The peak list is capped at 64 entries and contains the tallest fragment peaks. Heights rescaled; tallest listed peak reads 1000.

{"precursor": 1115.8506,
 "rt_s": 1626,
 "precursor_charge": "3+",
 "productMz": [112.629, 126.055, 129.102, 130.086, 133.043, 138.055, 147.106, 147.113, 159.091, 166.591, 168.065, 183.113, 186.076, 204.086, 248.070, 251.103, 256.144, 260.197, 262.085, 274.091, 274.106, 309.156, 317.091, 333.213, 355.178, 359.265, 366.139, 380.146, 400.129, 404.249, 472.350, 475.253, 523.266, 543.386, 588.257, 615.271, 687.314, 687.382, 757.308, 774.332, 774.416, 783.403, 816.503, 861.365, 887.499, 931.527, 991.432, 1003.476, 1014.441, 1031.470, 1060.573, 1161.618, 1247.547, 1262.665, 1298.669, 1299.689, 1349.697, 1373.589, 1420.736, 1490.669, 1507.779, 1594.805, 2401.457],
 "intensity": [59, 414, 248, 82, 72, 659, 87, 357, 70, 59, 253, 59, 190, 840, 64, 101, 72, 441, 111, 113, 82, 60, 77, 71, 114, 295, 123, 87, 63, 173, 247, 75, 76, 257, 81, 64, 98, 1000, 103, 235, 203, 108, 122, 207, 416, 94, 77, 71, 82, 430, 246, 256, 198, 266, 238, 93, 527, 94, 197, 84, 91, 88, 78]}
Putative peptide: [+57.0215]-KC[+57.0215]NQWSGLSEGSVTC[+57.0215]SSASTTEDC[+57.0215]IALVLK, 0.70
Measured neutral mass: 3344.530 Da
Assignments: y1-H2O+ 129.102; y1-NH3+ 130.086; imm. C(cam) 133.043; y1+ 147.113; imm. W 159.091; internal-C[+57.0215]S 248.070; y2+ 260.197; internal-TC[+57.0215] 262.085; internal-SEG 274.106; y3+ 359.265; y4+ 472.350; y5+ 543.386; b4+ 588.257; b10-H2O++ 615.271; b5-NH3+ 757.308; b5+ 774.332; y7+ 816.503; b6+ 861.365; y8+ 931.527; a8+ 1003.476; b8-NH3+ 1014.441; b8+ 1031.470; y9+ 1060.573; y10+ 1161.618; b10+ 1247.547; y11+ 1262.665; y12+ 1349.697; b12-H2O+ 1373.589; y13+ 1420.736; b13+ 1490.669; y14+ 1507.779; y15+ 1594.805

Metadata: Species of origin: Homo sapiens. Experimental condition: material: sputum. The proteins had been digested by trypsin. What were the spectra measured on? Q Exactive HF.